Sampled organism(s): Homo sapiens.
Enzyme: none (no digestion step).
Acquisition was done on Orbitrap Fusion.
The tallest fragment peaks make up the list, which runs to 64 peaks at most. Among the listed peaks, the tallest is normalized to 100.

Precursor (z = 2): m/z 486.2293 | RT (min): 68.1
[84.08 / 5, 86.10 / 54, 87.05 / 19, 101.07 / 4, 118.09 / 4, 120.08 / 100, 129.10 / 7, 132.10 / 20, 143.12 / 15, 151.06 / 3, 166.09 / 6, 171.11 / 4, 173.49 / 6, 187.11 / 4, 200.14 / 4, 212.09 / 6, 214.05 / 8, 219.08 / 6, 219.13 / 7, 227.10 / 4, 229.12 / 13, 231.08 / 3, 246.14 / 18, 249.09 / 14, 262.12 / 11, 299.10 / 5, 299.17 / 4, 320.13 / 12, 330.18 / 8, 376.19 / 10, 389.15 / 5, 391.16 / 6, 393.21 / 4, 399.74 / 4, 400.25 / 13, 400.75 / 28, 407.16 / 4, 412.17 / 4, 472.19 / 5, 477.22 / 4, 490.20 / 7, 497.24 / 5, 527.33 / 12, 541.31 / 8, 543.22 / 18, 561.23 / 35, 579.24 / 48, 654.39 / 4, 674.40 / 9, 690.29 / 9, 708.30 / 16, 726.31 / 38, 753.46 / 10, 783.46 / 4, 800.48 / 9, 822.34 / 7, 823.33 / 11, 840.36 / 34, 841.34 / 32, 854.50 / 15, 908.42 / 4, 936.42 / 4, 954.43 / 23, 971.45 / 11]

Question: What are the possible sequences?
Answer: TM(ox)ASTAFNL
Match probability: 0.99

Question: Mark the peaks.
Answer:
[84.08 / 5 [unassigned], 86.10 / 54 [Imm-L/I], 87.05 / 19 [Imm-N], 101.07 / 4 [unassigned], 118.09 / 4 [unassigned], 120.08 / 100 [Imm-F], 129.10 / 7 [unassigned], 132.10 / 20 [y(1)+], 143.12 / 15 [unassigned], 151.06 / 3 [unassigned], 166.09 / 6 [unassigned], 171.11 / 4 [unassigned], 173.49 / 6 [unassigned], 187.11 / 4 [unassigned], 200.14 / 4 [unassigned], 212.09 / 6 [unassigned], 214.05 / 8 [unassigned], 219.08 / 6 [int(M(ox)A)], 219.13 / 7 [unassigned], 227.10 / 4 [unassigned], 229.12 / 13 [y(2)-NH3+], 231.08 / 3 [b(2)-H2O+], 246.14 / 18 [y(2)+], 249.09 / 14 [b(2)+], 262.12 / 11 [int(FN)], 299.10 / 5 [unassigned], 299.17 / 4 [unassigned], 320.13 / 12 [b(3)+], 330.18 / 8 [unassigned], 376.19 / 10 [y(3)-NH3+], 389.15 / 5 [b(4)-H2O+], 391.16 / 6 [unassigned], 393.21 / 4 [y(3)+], 399.74 / 4 [unassigned], 400.25 / 13 [unassigned], 400.75 / 28 [unassigned], 407.16 / 4 [b(4)+], 412.17 / 4 [unassigned], 472.19 / 5 [unassigned], 477.22 / 4 [parent-H2O++], 490.20 / 7 [b(5)-H2O+], 497.24 / 5 [unassigned], 527.33 / 12 [unassigned], 541.31 / 8 [unassigned], 543.22 / 18 [unassigned], 561.23 / 35 [b(6)-H2O+], 579.24 / 48 [b(6)+], 654.39 / 4 [unassigned], 674.40 / 9 [unassigned], 690.29 / 9 [unassigned], 708.30 / 16 [b(7)-H2O+], 726.31 / 38 [b(7)+], 753.46 / 10 [unassigned], 783.46 / 4 [unassigned], 800.48 / 9 [unassigned], 822.34 / 7 [b(8)-H2O+], 823.33 / 11 [b(8)-NH3+], 840.36 / 34 [b(8)+], 841.34 / 32 [unassigned], 854.50 / 15 [unassigned], 908.42 / 4 [unassigned], 936.42 / 4 [unassigned], 954.43 / 23 [unassigned], 971.45 / 11 [parent+]]

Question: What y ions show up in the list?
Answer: y1, y2 and y3.

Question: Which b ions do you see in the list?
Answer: b2, b3, b4, b6, b7 and b8.

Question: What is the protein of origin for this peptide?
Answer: Glutamine amidotransferase-like class 1 domain-containing protein 1 (GATD1, Q8NB37), residues 33 to 41.